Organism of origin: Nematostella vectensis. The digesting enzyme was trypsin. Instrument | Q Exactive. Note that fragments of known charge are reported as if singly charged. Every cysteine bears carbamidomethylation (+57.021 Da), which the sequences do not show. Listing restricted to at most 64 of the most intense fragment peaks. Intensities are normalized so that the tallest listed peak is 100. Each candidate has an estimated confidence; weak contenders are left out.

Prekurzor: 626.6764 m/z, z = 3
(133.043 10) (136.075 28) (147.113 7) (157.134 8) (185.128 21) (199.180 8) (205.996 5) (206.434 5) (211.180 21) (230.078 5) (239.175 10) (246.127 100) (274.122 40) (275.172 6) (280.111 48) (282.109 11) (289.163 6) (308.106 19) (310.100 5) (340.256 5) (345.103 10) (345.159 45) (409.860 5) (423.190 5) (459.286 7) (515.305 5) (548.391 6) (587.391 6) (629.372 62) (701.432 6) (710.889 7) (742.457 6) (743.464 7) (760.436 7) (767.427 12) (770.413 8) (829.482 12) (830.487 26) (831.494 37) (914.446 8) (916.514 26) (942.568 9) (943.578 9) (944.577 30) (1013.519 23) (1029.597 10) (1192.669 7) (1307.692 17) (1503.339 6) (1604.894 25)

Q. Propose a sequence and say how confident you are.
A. CLALLDYLTNNKAQLK
P(correct): 99%

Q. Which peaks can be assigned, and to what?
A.
mz,ion
133.043,a1
136.075,imm Y
147.113,y1
157.134,LA-CO internal
185.128,LA internal
246.127,a2
274.122,b2
345.159,b3
459.286,y4
515.305,y9²⁺
587.391,y5
701.432,y6
710.889,y12²⁺
767.427,y13²⁺
916.514,y8
1029.597,y9
1192.669,y10
1307.692,y11
1604.894,y14

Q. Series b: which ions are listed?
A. b2 and b3.

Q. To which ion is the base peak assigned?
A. The ion at m/z 246.127 is a2, corresponding to the first 2 residues (CL), charge 1+, minus CO.

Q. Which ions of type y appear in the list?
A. y1, y4, y5, y6, y8, y9, y10, y11, y12, y13 and y14.